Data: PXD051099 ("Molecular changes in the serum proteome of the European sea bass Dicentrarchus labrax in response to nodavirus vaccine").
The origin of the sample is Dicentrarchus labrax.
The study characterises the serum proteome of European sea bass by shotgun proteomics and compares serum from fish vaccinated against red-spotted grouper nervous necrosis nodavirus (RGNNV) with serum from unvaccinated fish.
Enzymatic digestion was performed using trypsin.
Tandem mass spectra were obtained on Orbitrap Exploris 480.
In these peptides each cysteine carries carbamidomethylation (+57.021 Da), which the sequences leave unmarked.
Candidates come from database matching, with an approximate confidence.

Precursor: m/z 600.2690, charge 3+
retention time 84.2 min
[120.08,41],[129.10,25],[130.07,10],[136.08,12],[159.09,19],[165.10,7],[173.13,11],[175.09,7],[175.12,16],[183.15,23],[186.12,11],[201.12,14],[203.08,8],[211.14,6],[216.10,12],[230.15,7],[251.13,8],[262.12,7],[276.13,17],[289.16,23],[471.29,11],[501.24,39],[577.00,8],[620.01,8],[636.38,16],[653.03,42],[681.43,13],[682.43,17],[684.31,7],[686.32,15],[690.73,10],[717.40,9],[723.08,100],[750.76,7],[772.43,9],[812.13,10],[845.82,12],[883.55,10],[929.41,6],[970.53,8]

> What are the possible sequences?
FQFNFWDQGQPDNR (firm, 99%)

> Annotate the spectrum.
120.08 [F immonium], 159.09 [W immonium], 175.12 [y1], 251.13 [y4²⁺], 276.13 [b2], 289.16 [y2], 501.24 [y4], 686.32 [y6], 929.41 [y8]

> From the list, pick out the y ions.
y1, y2, y4, y6 and y8.

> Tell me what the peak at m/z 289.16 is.
m/z 289.16 is assigned as y2, that is, the last 2 residues (NR), charge 1+.

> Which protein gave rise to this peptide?
C-type lectin domain-containing protein (LOC127363565, A0A8P4GFC2), residues 126 to 139.